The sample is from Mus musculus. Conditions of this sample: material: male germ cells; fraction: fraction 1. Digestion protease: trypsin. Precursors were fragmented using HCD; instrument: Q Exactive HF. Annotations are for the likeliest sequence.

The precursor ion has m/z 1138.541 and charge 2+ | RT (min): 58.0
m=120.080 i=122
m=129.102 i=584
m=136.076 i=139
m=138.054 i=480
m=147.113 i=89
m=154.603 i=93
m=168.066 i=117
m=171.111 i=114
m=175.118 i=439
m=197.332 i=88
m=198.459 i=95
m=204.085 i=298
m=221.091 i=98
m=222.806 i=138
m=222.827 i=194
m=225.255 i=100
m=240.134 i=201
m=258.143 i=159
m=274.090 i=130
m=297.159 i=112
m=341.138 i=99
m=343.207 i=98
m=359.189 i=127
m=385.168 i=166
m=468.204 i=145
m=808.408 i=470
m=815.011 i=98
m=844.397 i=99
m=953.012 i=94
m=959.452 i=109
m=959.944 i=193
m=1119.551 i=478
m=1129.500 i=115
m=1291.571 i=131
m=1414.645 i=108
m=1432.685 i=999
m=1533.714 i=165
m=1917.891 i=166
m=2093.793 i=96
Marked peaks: y1 +R = 175.118; y6 = 808.408; y9 +PVD = 1119.551; y12 +PSE = 1432.685; y13 +T = 1533.714; y17 = 1917.891; y17^2+ = 959.452; b2 +EK = 258.143; b3 +T = 359.189; b8 = 844.397; b2-H2O = 240.134; internal-PSAE = 385.168; Imm-F = 120.080
Peptide: EKTPSAETPSEPVDWTFAQR
Certainty: 90%
Monoisotopic mass: 2275.0757 Da; Share of listed intensity explained: 48%; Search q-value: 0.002; Taxon: Mus musculus; Order not shown by the fragments: E1-K2, P4-E7, P9-E11, P12-D14, W15-Q19